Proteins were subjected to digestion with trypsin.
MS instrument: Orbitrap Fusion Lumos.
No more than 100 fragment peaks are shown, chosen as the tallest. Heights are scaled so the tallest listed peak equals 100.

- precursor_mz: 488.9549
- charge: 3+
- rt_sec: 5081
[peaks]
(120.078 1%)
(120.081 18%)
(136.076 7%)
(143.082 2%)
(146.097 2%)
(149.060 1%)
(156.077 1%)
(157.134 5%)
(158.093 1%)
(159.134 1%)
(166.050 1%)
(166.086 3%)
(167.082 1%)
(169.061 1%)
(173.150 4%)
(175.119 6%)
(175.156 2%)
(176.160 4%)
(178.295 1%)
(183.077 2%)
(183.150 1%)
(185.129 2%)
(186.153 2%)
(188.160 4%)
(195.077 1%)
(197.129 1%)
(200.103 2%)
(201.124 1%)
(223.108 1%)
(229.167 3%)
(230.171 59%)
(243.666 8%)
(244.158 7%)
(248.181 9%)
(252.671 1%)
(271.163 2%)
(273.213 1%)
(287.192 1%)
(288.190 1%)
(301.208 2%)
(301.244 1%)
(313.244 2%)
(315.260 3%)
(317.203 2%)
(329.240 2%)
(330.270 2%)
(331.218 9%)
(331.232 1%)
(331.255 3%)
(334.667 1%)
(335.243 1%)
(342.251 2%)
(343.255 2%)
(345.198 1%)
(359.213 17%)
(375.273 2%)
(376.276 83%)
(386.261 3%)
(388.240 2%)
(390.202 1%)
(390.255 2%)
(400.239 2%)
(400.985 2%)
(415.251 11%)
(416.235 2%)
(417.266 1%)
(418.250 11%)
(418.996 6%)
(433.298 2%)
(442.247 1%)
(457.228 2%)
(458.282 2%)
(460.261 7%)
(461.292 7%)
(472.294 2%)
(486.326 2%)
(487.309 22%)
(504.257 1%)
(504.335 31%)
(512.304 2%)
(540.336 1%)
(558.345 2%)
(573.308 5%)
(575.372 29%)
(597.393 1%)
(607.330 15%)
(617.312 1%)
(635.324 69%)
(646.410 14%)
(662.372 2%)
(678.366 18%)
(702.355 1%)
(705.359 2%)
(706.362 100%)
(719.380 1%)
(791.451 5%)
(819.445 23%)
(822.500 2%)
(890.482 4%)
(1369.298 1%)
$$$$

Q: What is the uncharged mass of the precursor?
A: A neutral mass of 1463.843 Da follows from (m/z − 1.00728) × 3.

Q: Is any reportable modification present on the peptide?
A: Yes; a TMT 6/10/11-plex tag on the N-terminus and a TMT 6/10/11-plex tag on K9.

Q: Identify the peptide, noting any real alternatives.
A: (tmt)-EEFALAAQK(tmt) 99%

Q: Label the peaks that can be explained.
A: 120.081 immonium F; 143.082 AA internal; 157.134 AL-CO internal; 185.129 AL internal; 200.103 AQ internal; 230.171 tag ion; 244.158 y2-NH3 2+; 252.671 y2 2+; 288.190 y3 2+; 331.218 a1; 359.213 b1; 376.276 y1; 460.261 a2; 486.326 y2-H2O; 487.309 y2-NH3; 504.335 y2; 558.345 y3-NH3; 575.372 y3; 607.330 a3; 617.312 b3-H2O; 635.324 b3; 646.410 y4; 678.366 a4; 706.362 b4; 791.451 a5; 819.445 b5; 890.482 b6

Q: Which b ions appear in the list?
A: b1, b3, b4, b5 and b6.

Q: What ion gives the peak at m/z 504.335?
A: m/z 504.335: y2, the last 2 residues (QK), charge 1+.

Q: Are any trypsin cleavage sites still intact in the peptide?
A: No site was missed.